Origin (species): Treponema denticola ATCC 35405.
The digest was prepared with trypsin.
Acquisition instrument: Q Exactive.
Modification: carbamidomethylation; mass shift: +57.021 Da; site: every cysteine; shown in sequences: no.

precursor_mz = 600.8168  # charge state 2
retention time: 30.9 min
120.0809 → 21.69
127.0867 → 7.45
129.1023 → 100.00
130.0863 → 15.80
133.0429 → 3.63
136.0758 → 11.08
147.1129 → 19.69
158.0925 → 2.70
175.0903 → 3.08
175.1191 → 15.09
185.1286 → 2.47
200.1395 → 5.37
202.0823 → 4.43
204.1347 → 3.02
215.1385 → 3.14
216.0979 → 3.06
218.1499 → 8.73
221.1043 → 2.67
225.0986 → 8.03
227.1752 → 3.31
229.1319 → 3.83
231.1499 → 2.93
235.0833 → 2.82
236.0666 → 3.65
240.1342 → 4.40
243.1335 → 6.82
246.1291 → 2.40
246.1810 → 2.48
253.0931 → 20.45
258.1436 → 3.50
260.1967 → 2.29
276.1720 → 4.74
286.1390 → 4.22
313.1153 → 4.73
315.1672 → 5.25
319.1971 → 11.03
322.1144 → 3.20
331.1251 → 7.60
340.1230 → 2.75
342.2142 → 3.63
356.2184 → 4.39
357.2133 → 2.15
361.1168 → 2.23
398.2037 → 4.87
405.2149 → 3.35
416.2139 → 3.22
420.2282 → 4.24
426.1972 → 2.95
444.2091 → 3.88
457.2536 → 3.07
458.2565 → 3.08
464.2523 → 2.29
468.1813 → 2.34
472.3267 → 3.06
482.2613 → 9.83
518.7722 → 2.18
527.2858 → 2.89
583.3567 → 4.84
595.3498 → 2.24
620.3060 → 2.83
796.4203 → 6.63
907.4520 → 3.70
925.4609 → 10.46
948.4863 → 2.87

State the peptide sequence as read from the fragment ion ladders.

The precursor at m/z 600.8168 with charge 2+ has a neutral mass of 1199.619 Da.

y ladder, starting at 19.018 for water plus a proton, read from the C-terminus:
y1 147.1129: +128.0951 = K
y2 218.1499: +71.0370 = A
y3 319.1971: +101.0472 = T
y4 482.2613: +163.0642 = Y
y5 595.3498: +113.0885 = L/I
y7 796.4203: +201.0705 = a gap that fits N + S (order open)
y8 925.4609: +129.0406 = E
Mass difference, last y ion to MH+: 275.17 = a gap that fits F + K (order open)

Reading the b ions from the N-terminus, with a proton (1.007) as the start:
b2 276.1720: +275.1647 = a gap that fits F + K (order open)
b3 405.2149: +129.0429 = E

That gives [275.1647]E[201.0705]LYTAK; these steps do not settle the rest. Any L could be I.

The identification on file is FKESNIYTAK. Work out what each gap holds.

275.1647: FK, 275.163 by calculation
201.0705: SN, 201.075 by calculation
Whole peptide: calculated 1199.619 Da, measured 1199.619.

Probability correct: 0.99
Annotated peaks:
y1 147.1129
y2 218.1499
y3 319.1971
y4 482.2613
y5 595.3498
y7 796.4203
y8 925.4609
y9(2+) 527.2858
b2 276.1720
b3 405.2149
y1-H2O 129.1023
y1-NH3 130.0863
y2-H2O 200.1395
y4-H2O 464.2523
y8-H2O 907.4520
y9-NH3(2+) 518.7722
internal ESN-H2O 313.1153
internal SNI 315.1672
internal ESN 331.1251
internal ESNI 444.2091
imm. F 120.0809
imm. Y 136.0758